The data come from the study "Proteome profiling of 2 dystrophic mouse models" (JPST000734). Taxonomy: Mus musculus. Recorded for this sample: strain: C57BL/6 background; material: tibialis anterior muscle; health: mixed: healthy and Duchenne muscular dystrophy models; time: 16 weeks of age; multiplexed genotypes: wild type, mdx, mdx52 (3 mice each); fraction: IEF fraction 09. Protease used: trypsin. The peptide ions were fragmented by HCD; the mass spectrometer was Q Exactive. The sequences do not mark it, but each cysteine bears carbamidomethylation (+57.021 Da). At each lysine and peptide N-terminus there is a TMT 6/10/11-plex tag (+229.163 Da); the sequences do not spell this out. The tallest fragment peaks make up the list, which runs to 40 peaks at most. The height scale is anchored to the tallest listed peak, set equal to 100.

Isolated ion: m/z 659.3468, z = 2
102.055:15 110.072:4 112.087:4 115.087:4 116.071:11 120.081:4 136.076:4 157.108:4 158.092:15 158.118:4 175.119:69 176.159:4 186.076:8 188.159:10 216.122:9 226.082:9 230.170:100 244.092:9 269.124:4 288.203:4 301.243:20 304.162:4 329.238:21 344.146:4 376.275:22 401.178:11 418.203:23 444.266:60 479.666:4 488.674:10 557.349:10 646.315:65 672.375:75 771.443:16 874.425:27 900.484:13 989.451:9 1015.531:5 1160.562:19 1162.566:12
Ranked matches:
- VDIDVENER [0.99]
Modified residues: only the fixed ones; Formula: C52[13C]4H93N14[15N]O21; Mass error: +1.2 ppm; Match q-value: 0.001; From protein: Interferon-gamma-inducible GTPase Ifgga4 protein (F830016B08Rik, G3UWE2); Residues: 185-193; Taxon: Mus musculus; Neutral mass: 1316.679 Da
Ions assigned:
  102.055 Imm-E
  112.087 Imm-R-NH3
  157.108 y1-H2O
  158.092 y1-NH3
  175.119 y1
  226.082 int. EN-H2O
  230.170 tag ion
  244.092 int. EN
  301.243 a1
  304.162 y2
  329.238 b1
  344.146 int. DID
  401.178 y3-NH3
  418.203 y3
  444.266 b2
  557.349 b3
  646.315 y5
  672.375 b4
  771.443 b5
  874.425 y7
  900.484 b6
  989.451 y8